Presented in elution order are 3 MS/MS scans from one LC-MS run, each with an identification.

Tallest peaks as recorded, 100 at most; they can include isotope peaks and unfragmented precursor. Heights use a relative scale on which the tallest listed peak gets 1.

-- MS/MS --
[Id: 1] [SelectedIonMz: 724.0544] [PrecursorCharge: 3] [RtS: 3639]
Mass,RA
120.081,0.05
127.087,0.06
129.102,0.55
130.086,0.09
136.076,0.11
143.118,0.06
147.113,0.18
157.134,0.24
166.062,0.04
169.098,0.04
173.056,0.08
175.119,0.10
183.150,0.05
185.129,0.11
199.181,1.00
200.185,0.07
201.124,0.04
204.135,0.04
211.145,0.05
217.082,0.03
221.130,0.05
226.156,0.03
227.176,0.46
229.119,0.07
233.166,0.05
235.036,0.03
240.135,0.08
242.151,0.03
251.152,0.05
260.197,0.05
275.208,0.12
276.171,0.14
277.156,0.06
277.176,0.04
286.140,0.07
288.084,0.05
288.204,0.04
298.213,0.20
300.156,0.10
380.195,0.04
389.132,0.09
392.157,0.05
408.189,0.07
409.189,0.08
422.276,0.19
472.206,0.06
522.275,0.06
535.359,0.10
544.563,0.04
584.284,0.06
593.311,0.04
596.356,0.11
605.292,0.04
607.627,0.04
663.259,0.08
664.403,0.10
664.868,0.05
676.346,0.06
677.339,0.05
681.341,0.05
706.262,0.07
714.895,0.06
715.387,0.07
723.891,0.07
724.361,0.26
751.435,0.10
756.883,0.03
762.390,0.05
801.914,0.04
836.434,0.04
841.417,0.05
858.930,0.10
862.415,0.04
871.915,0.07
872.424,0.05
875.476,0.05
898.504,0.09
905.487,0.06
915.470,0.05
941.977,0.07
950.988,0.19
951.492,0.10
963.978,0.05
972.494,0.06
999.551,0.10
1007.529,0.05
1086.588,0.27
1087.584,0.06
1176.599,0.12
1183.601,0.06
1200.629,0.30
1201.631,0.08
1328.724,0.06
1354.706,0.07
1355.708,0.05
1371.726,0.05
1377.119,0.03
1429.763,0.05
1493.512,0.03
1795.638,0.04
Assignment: (+43.01)-IIALDGDTKNSTFSEIFKK
ID confidence: confident
Formula: C97H156N24O32; Protein's organism: Homo sapiens
Interpreted peaks: 120.081 = F immonium, 129.102 = a1, 130.086 = y1-NH3, 147.113 = y1, 275.208 = y2, 286.140 = int LDG, 288.084 = int DGD, 298.213 = int IAL, 300.156 = int ALD, 389.132 = int DGDT, 422.276 = y3, 535.359 = y4, 664.403 = y5, 664.868 = y11++, 715.387 = y12++, 751.435 = y6, 858.930 = y15++, 898.504 = y7, 915.470 = y16++, 941.977 = y17-H2O++, 950.988 = y17++, 951.492 = y17++ isotope, 999.551 = y8, 1007.529 = y18++, 1086.588 = y9, 1087.584 = y9 isotope, 1183.601 = y10-NH3, 1200.629 = y10, 1201.631 = y10 isotope, 1328.724 = y11, 1429.763 = y12

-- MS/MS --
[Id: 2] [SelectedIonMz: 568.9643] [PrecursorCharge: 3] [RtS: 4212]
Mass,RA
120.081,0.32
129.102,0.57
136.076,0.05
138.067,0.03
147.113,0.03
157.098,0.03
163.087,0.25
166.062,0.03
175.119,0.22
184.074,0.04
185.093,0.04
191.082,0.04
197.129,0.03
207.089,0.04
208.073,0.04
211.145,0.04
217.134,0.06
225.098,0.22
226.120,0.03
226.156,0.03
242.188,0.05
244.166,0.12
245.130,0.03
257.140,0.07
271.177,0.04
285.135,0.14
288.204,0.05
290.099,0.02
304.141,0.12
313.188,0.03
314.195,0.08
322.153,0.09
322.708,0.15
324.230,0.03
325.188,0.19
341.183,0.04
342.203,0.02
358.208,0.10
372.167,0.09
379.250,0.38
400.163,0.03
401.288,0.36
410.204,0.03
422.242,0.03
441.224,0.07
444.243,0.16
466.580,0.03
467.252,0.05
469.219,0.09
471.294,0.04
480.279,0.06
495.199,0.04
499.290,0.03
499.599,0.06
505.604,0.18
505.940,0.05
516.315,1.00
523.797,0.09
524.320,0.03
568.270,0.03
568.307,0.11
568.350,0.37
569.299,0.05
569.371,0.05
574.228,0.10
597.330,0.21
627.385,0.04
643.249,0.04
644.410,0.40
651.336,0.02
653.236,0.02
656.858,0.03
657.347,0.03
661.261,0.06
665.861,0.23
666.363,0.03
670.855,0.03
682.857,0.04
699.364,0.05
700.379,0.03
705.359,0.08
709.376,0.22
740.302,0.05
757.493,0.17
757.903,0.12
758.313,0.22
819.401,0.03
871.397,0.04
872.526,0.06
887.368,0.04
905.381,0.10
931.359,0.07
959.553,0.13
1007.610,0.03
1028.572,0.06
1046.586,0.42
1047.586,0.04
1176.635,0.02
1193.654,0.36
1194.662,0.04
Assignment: (+43.01)-FPSHFSSDLKDLLR
ID confidence: confident
Formula: C77H117N21O23
Interpreted peaks: 120.081 = F immonium, 157.098 = int PS-CO, 163.087 = a1, 175.119 = y1, 185.093 = int PS, 191.082 = b1, 207.089 = int SH-H2O, 225.098 = int SH, 242.188 = int LK, 257.140 = int HF-CO, 271.177 = y2-NH3, 285.135 = int HF, 288.204 = y2, 290.099 = int SSD, 304.141 = int PSH-H2O, 314.195 = y5-NH3++, 322.153 = int PSH, 322.708 = y5++, 342.203 = int DLL, 372.167 = int SHF, 379.250 = y6++, 401.288 = y3, 444.243 = y11+++, 469.219 = int PSHF, 480.279 = y8++, 499.290 = y4-NH3, 505.604 = y13+++, 505.940 = y13+++ isotope, 516.315 = y4, 523.797 = y9++, 597.330 = y10++, 627.385 = y5-NH3, 644.410 = y5, 656.858 = y11-H2O++, 657.347 = y11-NH3++, 665.861 = y11++, 666.363 = y11++ isotope, 709.376 = y12++, 757.493 = y6, 757.903 = y13++, 872.526 = y7, 959.553 = y8, 1028.572 = y9-H2O, 1046.586 = y9, 1047.586 = y9 isotope, 1176.635 = y10-NH3, 1193.654 = y10, 1194.662 = y10 isotope

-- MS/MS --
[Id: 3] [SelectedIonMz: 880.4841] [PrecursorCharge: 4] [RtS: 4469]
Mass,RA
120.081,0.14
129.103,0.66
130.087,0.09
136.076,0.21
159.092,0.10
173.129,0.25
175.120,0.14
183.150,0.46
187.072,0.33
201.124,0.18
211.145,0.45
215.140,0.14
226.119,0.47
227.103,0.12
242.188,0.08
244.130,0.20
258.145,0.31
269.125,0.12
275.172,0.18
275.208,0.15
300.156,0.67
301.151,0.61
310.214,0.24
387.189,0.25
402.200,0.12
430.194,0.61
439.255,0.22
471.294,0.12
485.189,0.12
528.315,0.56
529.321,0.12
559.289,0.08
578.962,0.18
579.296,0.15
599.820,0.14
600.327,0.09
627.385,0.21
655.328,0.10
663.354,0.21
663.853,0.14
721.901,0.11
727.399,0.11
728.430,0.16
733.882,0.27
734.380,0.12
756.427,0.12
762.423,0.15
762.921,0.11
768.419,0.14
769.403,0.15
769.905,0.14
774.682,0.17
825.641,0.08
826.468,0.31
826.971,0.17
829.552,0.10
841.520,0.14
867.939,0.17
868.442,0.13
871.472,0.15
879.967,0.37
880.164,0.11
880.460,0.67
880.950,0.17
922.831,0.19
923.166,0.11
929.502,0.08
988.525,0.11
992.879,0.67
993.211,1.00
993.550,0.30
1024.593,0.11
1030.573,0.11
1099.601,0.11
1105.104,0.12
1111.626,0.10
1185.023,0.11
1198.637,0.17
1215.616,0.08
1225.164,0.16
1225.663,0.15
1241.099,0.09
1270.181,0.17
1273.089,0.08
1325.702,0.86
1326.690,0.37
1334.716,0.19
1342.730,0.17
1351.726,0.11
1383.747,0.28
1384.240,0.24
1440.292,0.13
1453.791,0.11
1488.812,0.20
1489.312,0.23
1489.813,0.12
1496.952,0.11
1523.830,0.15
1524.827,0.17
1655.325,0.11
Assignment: (+43.01)-SLGEIPIVESEIKKEAGELKPEEEITVGPVQK
ID confidence: confident
Formula: C155H260N38O54; Protein's organism: Homo sapiens
Interpreted peaks: 129.103 = y1-H2O, 130.087 = y1-NH3, 226.119 = b2-H2O, 244.130 = b2, 258.145 = y2-NH3, 275.172 = y2, 300.156 = int LGE, 301.151 = b3, 310.214 = int PIV, 402.200 = a4, 430.194 = b4, 439.255 = int PIVE, 471.294 = y4, 485.189 = int PEEE, 528.315 = y5, 529.321 = y5 isotope, 627.385 = y6, 655.328 = int PIVESE, 663.354 = y12++, 663.853 = y12++ isotope, 727.399 = y13++, 728.430 = y7, 841.520 = y8, 922.831 = y25+++, 923.166 = y25+++ isotope, 992.879 = y27+++, 993.211 = y27+++ isotope, 993.550 = y27+++ 2nd isotope, 1030.573 = y28+++, 1099.601 = y10, 1105.104 = y20++, 1325.702 = y12, 1383.747 = y25++, 1384.240 = y25++ isotope, 1440.292 = y26++, 1453.791 = y13, 1488.812 = y27++, 1489.312 = y27++ isotope, 1489.813 = y27++ 2nd isotope

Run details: Organism: Homo sapiens. Recorded for this sample: clinical group: histologically normal; time: adult; material: natural killer cells; extract: basic reversed-phase peptide fractionation; method: basic reversed-phase fractionation, LTQ Orbitrap Elite; fraction: 28. Proteins were proteolysed with trypsin. Precursors were fragmented using HCD.